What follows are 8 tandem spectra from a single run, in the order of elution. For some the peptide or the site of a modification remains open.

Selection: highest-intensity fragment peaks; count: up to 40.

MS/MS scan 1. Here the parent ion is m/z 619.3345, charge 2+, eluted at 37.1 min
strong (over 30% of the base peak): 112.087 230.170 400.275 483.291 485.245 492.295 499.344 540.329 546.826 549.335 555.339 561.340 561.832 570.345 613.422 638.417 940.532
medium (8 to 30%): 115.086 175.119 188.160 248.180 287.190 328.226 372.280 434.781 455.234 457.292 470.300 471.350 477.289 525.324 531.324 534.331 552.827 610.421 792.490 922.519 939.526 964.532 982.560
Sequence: (+229.16)-GLVRPGSS(+79.97)R (confidence 70%); alternatively (+229.16)-GLVRPGS(+79.97)SR (confidence 25%)
The peaks do not settle the modification site.
Measured neutral mass: 1236.654 Da
Assigned peaks for the first candidate: precursor-H3PO4++ at 570.345, b4-NH3 at 638.417, b2 at 400.275, whole tag at 230.170, b3 at 499.344, b8-H3PO4++ at 483.291, immonium R-NH3 at 112.087, y5-H3PO4 at 485.245, y1 at 175.119, b6-NH3 at 792.490, b1 at 287.190, a2 at 372.280, b4++ at 328.226, a3 at 471.350

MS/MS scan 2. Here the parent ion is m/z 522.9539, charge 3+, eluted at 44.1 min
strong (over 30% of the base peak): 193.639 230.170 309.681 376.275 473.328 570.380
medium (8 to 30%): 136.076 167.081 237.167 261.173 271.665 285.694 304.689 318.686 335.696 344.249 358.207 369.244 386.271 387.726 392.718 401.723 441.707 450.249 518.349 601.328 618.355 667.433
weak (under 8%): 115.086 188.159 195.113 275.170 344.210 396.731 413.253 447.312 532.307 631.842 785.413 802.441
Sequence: (+229.16)-RYS(+79.97)PSPPPK(+229.16) (confidence 99%)
Monoisotopic mass: 1565.8373 Da
Intensity explained: 71%
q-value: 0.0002
Measured neutral mass: 1565.840 Da
Assigned peaks: y2 at 473.328, y1 at 376.275, b3-H3PO4++ at 309.681, y3 at 570.380, whole tag at 230.170, b1++ at 193.639, y4 at 667.433, y3++ at 285.694, b3-H3PO4 at 618.355, b5-H3PO4++ at 401.723, b1 at 386.271, b4-H3PO4++ at 358.207, immonium Y at 136.076, b5-H2O++ at 441.707, y2++ at 237.167, b6-H3PO4++ at 450.249, internal PP at 195.113, b2-NH3 at 532.307, b2++ at 275.170, b5-H3PO4 at 802.441

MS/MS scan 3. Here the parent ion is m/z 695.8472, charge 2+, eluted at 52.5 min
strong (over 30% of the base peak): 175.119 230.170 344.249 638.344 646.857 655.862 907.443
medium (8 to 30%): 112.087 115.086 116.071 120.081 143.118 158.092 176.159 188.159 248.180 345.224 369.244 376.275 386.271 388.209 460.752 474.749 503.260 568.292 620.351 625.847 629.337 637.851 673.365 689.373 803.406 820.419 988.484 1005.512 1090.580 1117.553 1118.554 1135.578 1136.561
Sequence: (+229.16)-RSMS(+79.97)FQGIR (confidence 98%)
Monoisotopic mass: 1389.6791 Da
Intensity explained: 48%
Measured neutral mass: 1389.680 Da
Assigned peaks: precursor-H3PO4++ at 646.857, y1 at 175.119, whole tag at 230.170, y8-H3PO4 at 907.443, y1-NH3 at 158.092, immonium R-NH3 at 112.087, b7-H3PO4 at 1005.512, b7-H3PO4++ at 503.260, b1 at 386.271, immonium F at 120.081, y5 at 620.351, b5-H3PO4 at 820.419, b4-H3PO4 at 673.365, b6-H3PO4++ at 474.749, y3 at 345.224, y6-H3PO4 at 689.373

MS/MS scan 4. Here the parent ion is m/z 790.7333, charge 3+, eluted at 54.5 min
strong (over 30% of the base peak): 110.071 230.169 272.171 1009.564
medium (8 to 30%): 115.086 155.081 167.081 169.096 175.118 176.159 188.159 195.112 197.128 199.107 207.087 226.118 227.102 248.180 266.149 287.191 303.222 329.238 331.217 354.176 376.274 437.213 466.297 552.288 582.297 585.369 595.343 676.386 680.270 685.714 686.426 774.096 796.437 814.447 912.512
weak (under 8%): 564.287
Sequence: (+229.16)-TPPSTTVGSHS(+79.97)PPETPVLTR (confidence 75%); alternatively (+229.16)-TPPSTTVGS(+79.97)HSPPETPVLTR (confidence 10%)
The peaks do not settle the modification site.
Measured neutral mass: 2369.178 Da
Assigned peaks for the first candidate: whole tag at 230.169, immonium H at 110.071, y9 at 1009.564, y1 at 175.118, b1 at 331.217, y8 at 912.512, a1 at 303.222, y5 at 585.369, b6 at 814.447, b6-H2O at 796.437

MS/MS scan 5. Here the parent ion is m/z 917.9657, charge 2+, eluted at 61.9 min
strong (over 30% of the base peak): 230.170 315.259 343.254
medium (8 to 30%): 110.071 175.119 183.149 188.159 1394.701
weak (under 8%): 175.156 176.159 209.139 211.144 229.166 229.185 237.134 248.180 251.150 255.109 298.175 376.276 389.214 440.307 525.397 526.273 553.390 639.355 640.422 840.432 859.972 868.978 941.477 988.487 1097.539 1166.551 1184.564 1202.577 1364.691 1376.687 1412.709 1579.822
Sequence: (+229.16)-LPISS(+79.97)STSNLHVDR (confidence 55%); alternatively (+229.16)-LPISSS(+79.97)TSNLHVDR (confidence 40%)
The peaks do not settle the modification site.
Measured neutral mass: 1833.917 Da
Assigned peaks for the first candidate: whole tag at 230.170, b1 at 343.254, a1 at 315.259, y1 at 175.119, immonium H at 110.071, y13-H3PO4 at 1394.701, internal PI-CO at 183.149, y11-H3PO4 at 1184.564, y4 at 526.273, internal HV at 237.134, y5 at 639.355, internal PI at 211.144, b4 at 640.422, y8 at 941.477, b3 at 553.390, internal HV-CO at 209.139, y3 at 389.214, internal PIS at 298.175, b2 at 440.307, y7 at 840.432, precursor-H3PO4++ at 868.978, a3 at 525.397, y10-H3PO4 at 1097.539, internal LH at 251.150

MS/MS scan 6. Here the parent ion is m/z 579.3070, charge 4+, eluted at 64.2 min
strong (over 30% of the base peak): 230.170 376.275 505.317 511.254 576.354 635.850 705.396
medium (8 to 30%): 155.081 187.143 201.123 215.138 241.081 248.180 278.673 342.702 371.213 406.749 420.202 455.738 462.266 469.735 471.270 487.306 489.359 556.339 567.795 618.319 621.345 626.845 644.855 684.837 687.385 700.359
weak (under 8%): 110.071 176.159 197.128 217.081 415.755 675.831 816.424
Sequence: (+229.16)-RST(+79.97)QGVTLTDLQEAEK(+229.16) (confidence 55%); alternatively (+229.16)-RS(+79.97)TQGVTLTDLQEAEK(+229.16) (confidence 45%)
The peaks do not settle the modification site.
Measured neutral mass: 2313.199 Da
Assigned peaks for the first candidate: y1 at 376.275, whole tag at 230.170, y2 at 505.317, y3 at 576.354, b7-H2O++ at 511.254, y4 at 705.396, b10-H3PO4++ at 635.850, b10++ at 684.837, b3-H3PO4 at 556.339, b6++ at 469.735, y2-H2O at 487.306, b4-H3PO4++ at 342.702, b7-H3PO4++ at 471.270, b9-H2O++ at 618.319, internal VT at 201.123, b5++ at 420.202, internal TL-CO at 187.143, b5-H3PO4++ at 371.213, b3-H3PO4++ at 278.673, y4-H2O at 687.385, internal TL at 215.138, b8-H2O++ at 567.795, b10-H2O++ at 675.831, y5-NH3 at 816.424, internal TL-H2O at 197.128, internal TD at 217.081

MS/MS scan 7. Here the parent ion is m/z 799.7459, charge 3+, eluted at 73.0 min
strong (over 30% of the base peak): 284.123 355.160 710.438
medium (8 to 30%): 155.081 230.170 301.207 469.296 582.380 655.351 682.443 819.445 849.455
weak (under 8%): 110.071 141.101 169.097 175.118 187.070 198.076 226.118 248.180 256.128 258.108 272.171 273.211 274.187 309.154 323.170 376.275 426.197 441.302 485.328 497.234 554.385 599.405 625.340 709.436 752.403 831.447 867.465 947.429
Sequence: (+229.16)-APALQPGEAAAMIPPPQSS(+79.97)VR (confidence 50%); alternatively (+229.16)-APALQPGEAAAMIPPPQS(+79.97)SVR (confidence 35%)
The peaks do not settle the modification site.
Measured neutral mass: 2396.216 Da
Assigned peaks for the first candidate: b5 at 710.438, internal PGE at 284.123, internal PGEA at 355.160, y8-H3PO4 at 849.455, b4 at 582.380, b3 at 469.296, b1 at 301.207, whole tag at 230.170, internal PG at 155.081, y6-H3PO4 at 655.351, a5 at 682.443, internal PGEAA at 426.197, y1 at 175.118, y7-H3PO4 at 752.403, internal QP at 226.118, y2 at 274.187, a4 at 554.385, internal PGEAAA at 497.234, a1 at 273.211, y8 at 947.429, internal PA at 169.097, internal GEA at 258.108, a3 at 441.302, internal GE at 187.070, internal PPQ at 323.170, internal PA-CO at 141.101

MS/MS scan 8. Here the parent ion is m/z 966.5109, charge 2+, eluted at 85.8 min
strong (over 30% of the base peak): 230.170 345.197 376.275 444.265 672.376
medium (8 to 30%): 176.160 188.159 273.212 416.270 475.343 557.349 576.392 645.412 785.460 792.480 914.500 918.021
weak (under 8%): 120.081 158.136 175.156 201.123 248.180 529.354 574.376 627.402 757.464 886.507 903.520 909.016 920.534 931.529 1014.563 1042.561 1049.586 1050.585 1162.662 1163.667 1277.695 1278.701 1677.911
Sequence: (+229.16)-DVLDIEQFS(+79.97)TVK(+229.16) (confidence 98%)
Monoisotopic mass: 1931.0059 Da
Intensity explained: 85%
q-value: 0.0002
Measured neutral mass: 1931.007 Da
Assigned peaks: b4 at 672.376, b1 at 345.197, whole tag at 230.170, y1 at 376.275, b2 at 444.265, a2 at 416.270, b3 at 557.349, b6 at 914.500, b5 at 785.460, y5-H3PO4 at 792.480, y2 at 475.343, y3 at 576.392, y4-H3PO4 at 645.412, y8-H3PO4 iso1 at 1163.667, y7-H3PO4 iso1 at 1050.585, b7 at 1042.561, y8-H3PO4 at 1162.662, immonium F at 120.081, y7-H3PO4 at 1049.586, a3 at 529.354, y6-H3PO4 at 920.534, a6 at 886.507, internal TV at 201.123, y9-H3PO4 iso1 at 1278.701, a5 at 757.464, a7 at 1014.563, y9-H3PO4 at 1277.695

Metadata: Source species: Homo sapiens. Digest: trypsin. Data acquired on Q Exactive.